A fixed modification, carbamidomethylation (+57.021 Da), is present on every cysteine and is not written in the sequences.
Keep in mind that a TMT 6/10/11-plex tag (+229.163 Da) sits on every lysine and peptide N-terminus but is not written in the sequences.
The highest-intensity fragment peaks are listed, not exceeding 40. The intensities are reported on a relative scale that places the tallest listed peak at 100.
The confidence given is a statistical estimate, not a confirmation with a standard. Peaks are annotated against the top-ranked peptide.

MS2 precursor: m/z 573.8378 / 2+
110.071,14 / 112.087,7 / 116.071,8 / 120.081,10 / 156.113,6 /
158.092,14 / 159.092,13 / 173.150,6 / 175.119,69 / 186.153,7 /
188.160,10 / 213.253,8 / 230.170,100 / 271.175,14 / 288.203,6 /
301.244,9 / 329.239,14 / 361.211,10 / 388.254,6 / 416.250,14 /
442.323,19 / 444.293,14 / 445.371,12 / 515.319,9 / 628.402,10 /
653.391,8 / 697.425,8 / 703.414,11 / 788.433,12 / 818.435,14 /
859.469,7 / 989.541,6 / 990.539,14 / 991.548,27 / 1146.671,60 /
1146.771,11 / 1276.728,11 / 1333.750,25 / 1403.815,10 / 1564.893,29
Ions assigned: y1+ +R 175.119, y2+ +L 288.203, y6+ 818.435, b1+ +V 329.239, b2+ +L 442.323, b3+ +W 628.402, b4+ +C 788.433, b5+ +A 859.469, y1-NH3+ 158.092, y2-NH3+ 271.175, a1+ 301.244, p+ 1146.671, Imm-R-NH3 112.087, Imm-W 159.092, cleaved tag 230.170
Top hit: VLWCALR, very high
Modifications: only the fixed ones
Chemical formula: C50[13C]4H88N13[15N]O11S
Calculated mass: 1145.6582 Da
Mass error: +2.5 ppm
Bond coverage: 6 of 6
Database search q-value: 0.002
Protein's organism: Homo sapiens
Order not fixed by the main ion series: none

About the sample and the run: The biological material was derived from Homo sapiens. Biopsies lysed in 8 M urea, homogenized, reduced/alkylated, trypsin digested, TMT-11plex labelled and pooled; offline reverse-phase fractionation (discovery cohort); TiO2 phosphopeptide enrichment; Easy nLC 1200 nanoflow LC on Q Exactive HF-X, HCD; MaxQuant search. The sample was digested using trypsin. Run on Q Exactive HF-X. Processing: isotope clusters collapsed and converted to charge 1; other peaks left as measured.